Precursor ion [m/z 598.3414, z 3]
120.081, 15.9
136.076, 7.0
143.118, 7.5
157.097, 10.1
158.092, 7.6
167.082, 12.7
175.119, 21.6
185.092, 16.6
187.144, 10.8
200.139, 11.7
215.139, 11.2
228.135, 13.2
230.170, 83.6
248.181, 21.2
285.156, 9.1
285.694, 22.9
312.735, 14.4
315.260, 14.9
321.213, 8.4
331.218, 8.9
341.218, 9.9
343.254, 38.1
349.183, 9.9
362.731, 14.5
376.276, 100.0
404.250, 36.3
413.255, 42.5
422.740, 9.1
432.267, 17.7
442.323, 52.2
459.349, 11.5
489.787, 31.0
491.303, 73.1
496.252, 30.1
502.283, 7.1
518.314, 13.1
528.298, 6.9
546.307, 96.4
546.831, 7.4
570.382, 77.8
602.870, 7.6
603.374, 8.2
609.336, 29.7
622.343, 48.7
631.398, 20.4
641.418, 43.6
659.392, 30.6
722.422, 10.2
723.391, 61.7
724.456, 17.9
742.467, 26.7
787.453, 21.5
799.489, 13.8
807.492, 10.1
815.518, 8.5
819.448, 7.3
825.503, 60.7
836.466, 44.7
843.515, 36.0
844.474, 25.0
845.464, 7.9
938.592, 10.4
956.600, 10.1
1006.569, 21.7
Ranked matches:
1. [+229.1629]-TTNIQGINLLFSSR - 99%
Mods: a TMT 6/10/11-plex tag on the N-terminus; Monoisotopic mass: 1792.0046 Da; Precursor mass error: -1.2 ppm; Bond coverage: 12 of 13; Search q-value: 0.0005; Precursor neutral mass: 1792.002 Da
Peaks accounted for: 175.12 y1, 349.18 y3, 496.25 y4, 609.34 y5, 722.42 y6, 836.47 y7, 1006.57 y9, 331.22 b1, 432.27 b2, 546.31 b3, 659.39 b4, 787.45 b5, 844.47 b6, 158.09 y1-NH3, 723.39 y13-NH3++, 528.30 b3-H2O, 518.31 a3, 631.40 a4, 285.16 int. GIN, 341.22 int. INL, 120.08 immonium F, 230.17 tag ion

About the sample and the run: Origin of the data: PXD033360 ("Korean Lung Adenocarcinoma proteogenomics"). The sample is from Homo sapiens. Experimental condition: material: lung tissue; clinical group: never-smoker lung adenocarcinoma without EGFR or ALK alteration; extract: tryptic peptides, high-pH reversed-phase fraction, global proteome; fraction: 23. Peptides were produced with trypsin as the protease. MS2 spectra: HCD, acquired on Q Exactive.